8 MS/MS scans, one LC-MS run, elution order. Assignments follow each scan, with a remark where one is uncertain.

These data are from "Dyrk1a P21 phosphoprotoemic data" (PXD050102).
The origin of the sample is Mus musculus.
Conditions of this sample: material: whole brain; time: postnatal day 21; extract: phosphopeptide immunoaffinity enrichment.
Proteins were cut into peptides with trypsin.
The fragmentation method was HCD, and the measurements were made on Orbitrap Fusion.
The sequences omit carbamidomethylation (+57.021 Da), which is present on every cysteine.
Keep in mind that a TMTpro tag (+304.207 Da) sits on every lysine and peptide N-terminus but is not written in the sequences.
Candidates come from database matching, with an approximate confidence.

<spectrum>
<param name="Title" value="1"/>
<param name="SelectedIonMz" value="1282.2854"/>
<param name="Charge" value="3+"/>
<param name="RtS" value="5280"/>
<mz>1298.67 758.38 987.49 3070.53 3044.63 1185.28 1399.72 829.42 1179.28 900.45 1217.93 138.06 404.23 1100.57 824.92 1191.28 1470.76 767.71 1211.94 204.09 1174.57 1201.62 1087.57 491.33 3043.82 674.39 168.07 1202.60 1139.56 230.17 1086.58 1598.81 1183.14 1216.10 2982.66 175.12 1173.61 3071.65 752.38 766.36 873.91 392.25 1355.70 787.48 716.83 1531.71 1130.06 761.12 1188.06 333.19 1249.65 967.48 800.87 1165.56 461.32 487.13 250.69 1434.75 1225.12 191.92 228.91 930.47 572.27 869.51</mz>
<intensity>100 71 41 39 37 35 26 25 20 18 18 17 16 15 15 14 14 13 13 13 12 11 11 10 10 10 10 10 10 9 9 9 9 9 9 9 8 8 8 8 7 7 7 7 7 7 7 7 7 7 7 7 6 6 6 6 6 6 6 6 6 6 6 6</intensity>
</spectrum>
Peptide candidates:
1. RGSS(+79.97)LEEMTGVSAGVEGSQQATPTLSAAPAGEAGTR	about even, 50%
2. RGS(+79.97)SLEEMTGVSAGVEGSQQATPTLSAAPAGEAGTR	about even, 40%
3. RGSSLEEMT(+79.97)GVSAGVEGSQQATPTLSAAPAGEAGTR	less likely, 5%
Positional isomers that this scan does not fully resolve.
Ion assignments, assuming the first:
- 1298.67: y14
- 758.38: y8
- 987.49: y11
- 1399.72: y15
- 829.42: y9
- 900.45: y10
- 404.23: y4
- 1100.57: y12
- 824.92: b14-98^2
- 1470.76: y16
- 1174.57: b21-98^2
- 1201.62: y13
- 674.39: b4-98
- 1598.81: y17
- 175.12: y1
- 766.36: b11^2
- 873.91: b14^2
- 787.48: b5-98
- 716.83: b10^2
- 1531.71: b11
- 1188.06: b20^2
- 333.19: y3
- 967.48: b17-98^2
- 800.87: b12-18^2
- 461.32: b1
- 1225.12: b22-98^2
- 572.27: b7^2

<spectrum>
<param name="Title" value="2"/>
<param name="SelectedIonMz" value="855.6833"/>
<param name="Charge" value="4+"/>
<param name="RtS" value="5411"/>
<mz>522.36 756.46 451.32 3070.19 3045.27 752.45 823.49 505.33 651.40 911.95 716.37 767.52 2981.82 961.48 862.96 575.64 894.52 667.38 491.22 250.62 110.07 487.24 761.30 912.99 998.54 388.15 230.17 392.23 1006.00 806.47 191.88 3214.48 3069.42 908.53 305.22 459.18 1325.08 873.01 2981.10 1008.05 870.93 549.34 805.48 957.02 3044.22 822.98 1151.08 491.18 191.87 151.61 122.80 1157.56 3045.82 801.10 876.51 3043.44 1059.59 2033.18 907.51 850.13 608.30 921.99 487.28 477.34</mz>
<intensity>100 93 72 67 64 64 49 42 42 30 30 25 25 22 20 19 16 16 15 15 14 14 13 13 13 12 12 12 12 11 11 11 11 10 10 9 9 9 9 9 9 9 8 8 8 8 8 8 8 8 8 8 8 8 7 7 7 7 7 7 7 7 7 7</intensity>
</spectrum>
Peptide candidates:
1. TVPAT(+79.97)PPRTGS(+79.97)PLTVATGNDQAATEAK	more likely than not, 80%
2. TVPAT(+79.97)PPRT(+79.97)GSPLTVATGNDQAATEAK	less likely, 5%
Positional isomers that this scan does not fully resolve.
Ion assignments, assuming the first:
- 522.36: y2
- 756.46: b5-98
- 451.32: y1
- 752.45: y4
- 823.49: y5
- 505.33: b2
- 651.40: y3
- 911.95: b14-18^2
- 716.37: b11-98^2
- 961.48: b15-18^2
- 894.52: y6
- 388.15: internal-TGND
- 1006.00: b16^2
- 305.22: whole tag
- 805.48: y5-18
- 957.02: b16-98^2
- 876.51: y6-18
- 477.34: a2

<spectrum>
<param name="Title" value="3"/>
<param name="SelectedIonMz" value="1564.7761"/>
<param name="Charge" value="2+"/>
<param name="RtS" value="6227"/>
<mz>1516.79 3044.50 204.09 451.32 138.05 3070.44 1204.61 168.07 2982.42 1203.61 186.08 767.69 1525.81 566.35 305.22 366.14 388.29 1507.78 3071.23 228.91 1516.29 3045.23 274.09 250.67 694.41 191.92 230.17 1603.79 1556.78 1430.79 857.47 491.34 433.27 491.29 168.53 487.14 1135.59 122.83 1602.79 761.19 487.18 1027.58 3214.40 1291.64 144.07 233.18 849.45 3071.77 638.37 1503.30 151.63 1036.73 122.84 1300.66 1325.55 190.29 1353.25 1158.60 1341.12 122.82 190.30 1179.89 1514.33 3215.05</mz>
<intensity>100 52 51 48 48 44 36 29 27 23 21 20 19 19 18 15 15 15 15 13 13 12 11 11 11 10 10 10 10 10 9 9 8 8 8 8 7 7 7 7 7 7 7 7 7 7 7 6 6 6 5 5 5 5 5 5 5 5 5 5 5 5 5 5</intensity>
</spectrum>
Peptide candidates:
1. QGFPDRES(+79.97)PVSDLTSTGLYQDK	about even, 50%
2. QGFPDRESPVS(+79.97)DLTSTGLYQDK	less likely, 25%
3. QGFPDRESPVSDLTS(+79.97)TGLYQDK	less likely, 5%
Positional isomers that this scan does not fully resolve.
Ion assignments, assuming the first:
- 451.32: y1
- 1203.61: b8-98
- 566.35: y2
- 305.22: whole tag
- 694.41: y3
- 857.47: y4
- 433.27: b1
- 1027.58: y6
- 849.45: b5
- 1300.66: b9-98

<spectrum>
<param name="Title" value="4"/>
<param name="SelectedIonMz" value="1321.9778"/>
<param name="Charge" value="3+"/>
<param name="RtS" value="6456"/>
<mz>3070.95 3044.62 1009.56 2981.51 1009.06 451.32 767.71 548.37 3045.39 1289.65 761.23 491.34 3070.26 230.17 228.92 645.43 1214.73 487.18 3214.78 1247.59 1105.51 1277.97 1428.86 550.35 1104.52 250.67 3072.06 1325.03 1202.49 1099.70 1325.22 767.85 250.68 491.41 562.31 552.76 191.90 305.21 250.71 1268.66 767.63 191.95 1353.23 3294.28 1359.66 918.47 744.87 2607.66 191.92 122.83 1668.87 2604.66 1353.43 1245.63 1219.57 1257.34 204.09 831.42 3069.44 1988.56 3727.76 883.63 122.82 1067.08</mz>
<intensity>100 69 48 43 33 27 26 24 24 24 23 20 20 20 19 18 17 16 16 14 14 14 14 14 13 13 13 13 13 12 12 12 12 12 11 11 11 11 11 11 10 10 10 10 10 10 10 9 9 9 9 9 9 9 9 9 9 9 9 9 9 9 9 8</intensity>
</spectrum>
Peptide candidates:
1. GAES(+79.97)AESADAAIM(+15.99)NNDPNFTETIDESKK	more likely than not, 80%
2. GAESAES(+79.97)ADAAIM(+15.99)NNDPNFTETIDESKK	less likely, 10%
Positional isomers that this scan does not fully resolve.
Ion assignments, assuming the first:
- 1009.56: y12^2 iso1
- 1009.06: y12^2
- 451.32: y1
- 1214.73: y5
- 1105.51: b9-98 iso1
- 1428.86: y7
- 550.35: y4^2
- 1104.52: b9-98
- 1202.49: b9
- 1099.70: y4
- 562.31: b3
- 305.21: whole tag
- 1359.66: b12-98
- 918.47: b7-98
- 1245.63: y16-17^2
- 831.42: b6-98
- 883.63: y2

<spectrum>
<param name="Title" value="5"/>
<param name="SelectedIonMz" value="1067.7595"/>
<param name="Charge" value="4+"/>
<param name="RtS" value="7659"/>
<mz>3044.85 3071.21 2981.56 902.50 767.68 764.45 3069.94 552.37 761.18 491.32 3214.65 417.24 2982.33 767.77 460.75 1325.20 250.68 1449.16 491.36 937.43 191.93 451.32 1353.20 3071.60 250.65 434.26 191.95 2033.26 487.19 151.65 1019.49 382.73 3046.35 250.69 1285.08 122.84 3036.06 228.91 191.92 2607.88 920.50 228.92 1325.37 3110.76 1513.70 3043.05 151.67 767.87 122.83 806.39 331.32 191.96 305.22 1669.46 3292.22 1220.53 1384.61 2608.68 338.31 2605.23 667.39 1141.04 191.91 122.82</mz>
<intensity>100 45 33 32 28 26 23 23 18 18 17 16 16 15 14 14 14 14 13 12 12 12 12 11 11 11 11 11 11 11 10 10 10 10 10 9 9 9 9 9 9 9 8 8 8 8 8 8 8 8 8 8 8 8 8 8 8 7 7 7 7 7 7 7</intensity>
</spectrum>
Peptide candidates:
1. EEGEGMETTDSESVSSAGTHIQSLEQLLSS(+79.97)PDTK	highly likely, 85%
Ion assignments:
- 764.45: y4
- 552.37: y2
- 417.24: y5-98^2
- 460.75: y6-98^2
- 937.43: b6
- 451.32: y1
- 434.26: b1
- 382.73: y4^2
- 920.50: y6-98
- 806.39: b5
- 305.22: whole tag
- 667.39: y3

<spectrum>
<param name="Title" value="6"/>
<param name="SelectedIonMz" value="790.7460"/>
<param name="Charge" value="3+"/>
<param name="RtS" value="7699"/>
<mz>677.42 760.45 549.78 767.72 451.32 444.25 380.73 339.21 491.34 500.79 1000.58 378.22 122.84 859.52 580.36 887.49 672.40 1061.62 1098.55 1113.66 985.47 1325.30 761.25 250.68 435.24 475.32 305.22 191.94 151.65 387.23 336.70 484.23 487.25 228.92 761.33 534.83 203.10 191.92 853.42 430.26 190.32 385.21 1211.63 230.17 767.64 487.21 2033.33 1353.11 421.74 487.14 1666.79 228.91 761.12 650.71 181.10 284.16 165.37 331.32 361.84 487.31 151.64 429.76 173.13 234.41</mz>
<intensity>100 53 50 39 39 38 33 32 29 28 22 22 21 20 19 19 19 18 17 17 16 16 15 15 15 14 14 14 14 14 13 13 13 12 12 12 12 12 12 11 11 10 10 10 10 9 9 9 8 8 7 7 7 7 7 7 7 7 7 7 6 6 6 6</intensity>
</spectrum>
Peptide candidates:
1. GIS(+79.97)QTNLITTVT(+79.97)PEK	almost certain, 98%
Ion assignments:
- 677.42: y3
- 760.45: y4-98
- 451.32: y1
- 380.73: y4-98^2
- 339.21: y3^2
- 1000.58: b7-98
- 859.52: y5-98
- 580.36: y2
- 887.49: b6-98
- 672.40: b4-98
- 1061.62: y7-98
- 1098.55: b7
- 1113.66: b8-98
- 985.47: b6
- 475.32: b2
- 305.22: whole tag
- 203.10: internal-TT
- 853.42: b5-18
- 430.26: y5-98^2
- 1211.63: b8

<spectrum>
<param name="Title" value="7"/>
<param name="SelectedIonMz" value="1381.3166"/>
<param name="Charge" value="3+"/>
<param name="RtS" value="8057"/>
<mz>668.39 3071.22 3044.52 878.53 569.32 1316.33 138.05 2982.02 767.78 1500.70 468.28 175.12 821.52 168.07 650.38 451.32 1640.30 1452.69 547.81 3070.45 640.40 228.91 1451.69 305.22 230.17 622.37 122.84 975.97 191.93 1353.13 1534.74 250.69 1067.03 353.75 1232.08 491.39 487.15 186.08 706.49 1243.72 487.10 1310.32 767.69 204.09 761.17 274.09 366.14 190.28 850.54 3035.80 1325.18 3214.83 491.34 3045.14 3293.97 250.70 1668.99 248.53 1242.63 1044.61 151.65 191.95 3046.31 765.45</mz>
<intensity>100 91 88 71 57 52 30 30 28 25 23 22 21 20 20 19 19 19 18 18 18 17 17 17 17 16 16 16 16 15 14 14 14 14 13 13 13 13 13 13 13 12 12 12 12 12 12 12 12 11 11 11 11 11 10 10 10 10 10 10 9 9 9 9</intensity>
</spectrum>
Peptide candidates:
1. YTVPLPS(+79.97)PVQDSENLS(+79.97)GESGSFYEGTDDKVR	about even, 50%
2. YTVPLPS(+79.97)PVQDS(+79.97)ENLSGESGSFYEGTDDKVR	less likely, 25%
3. YTVPLPS(+79.97)PVQDSENLSGESGS(+79.97)FYEGTDDKVR	less likely, 5%
4. YTVPLPS(+79.97)PVQDSENLSGES(+79.97)GSFYEGTDDKVR	less likely, 5%
Positional isomers that this scan does not fully resolve.
Ion assignments, assuming the first:
- 668.39: b3
- 878.53: b5
- 569.32: b2
- 468.28: b1
- 175.12: y1
- 821.52: y4
- 650.38: b3-18
- 547.81: y7^2
- 640.40: a3
- 1451.69: y24-98^2
- 305.22: whole tag
- 975.97: y15^2
- 1067.03: y17-98^2
- 353.75: y3^2
- 1232.08: y20-98^2
- 706.49: y3
- 850.54: a5
- 1044.61: b7-98
- 765.45: b4

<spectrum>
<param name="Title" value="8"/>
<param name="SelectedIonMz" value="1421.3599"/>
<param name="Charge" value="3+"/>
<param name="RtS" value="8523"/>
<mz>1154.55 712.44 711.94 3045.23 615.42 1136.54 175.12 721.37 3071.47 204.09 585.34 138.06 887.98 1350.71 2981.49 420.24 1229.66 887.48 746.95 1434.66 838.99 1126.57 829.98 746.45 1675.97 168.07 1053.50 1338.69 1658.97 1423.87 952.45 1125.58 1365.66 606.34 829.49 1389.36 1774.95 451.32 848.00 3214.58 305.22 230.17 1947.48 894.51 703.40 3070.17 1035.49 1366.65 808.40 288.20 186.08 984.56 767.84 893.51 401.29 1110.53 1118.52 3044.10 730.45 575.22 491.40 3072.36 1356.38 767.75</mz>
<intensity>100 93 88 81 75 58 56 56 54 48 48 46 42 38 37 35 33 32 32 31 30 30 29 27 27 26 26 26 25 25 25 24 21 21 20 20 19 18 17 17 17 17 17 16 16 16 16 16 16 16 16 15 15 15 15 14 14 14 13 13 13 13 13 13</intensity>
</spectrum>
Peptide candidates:
1. DSVDSGSTTPNS(+79.97)PVSESALCIPSS(+79.97)PKYDTLIIR	about even, 60%
2. DSVDSGSTTPNSPVSES(+79.97)ALCIPSS(+79.97)PKYDTLIIR	less likely, 15%
3. DSVDSGSTTPNSPVS(+79.97)ESALCIPSS(+79.97)PKYDTLIIR	less likely, 15%
Positional isomers that this scan does not fully resolve.
Ion assignments, assuming the first:
- 1154.55: b9
- 712.44: y6-18
- 711.94: y9^2
- 615.42: y5
- 1136.54: b9-18
- 175.12: y1
- 721.37: b4
- 887.98: y12^2 iso1
- 420.24: b1
- 887.48: y12^2
- 746.95: y10-98^2 iso1
- 1434.66: b12-98
- 746.45: y10-98^2
- 1675.97: y12-98
- 1053.50: b8
- 952.45: b7
- 606.34: b3
- 305.22: whole tag
- 894.51: y7 iso1
- 1035.49: b8-18
- 808.40: b5
- 288.20: y2
- 893.51: y7
- 401.29: y3
- 730.45: y6
- 575.22: internal-PNS(+79.97)PV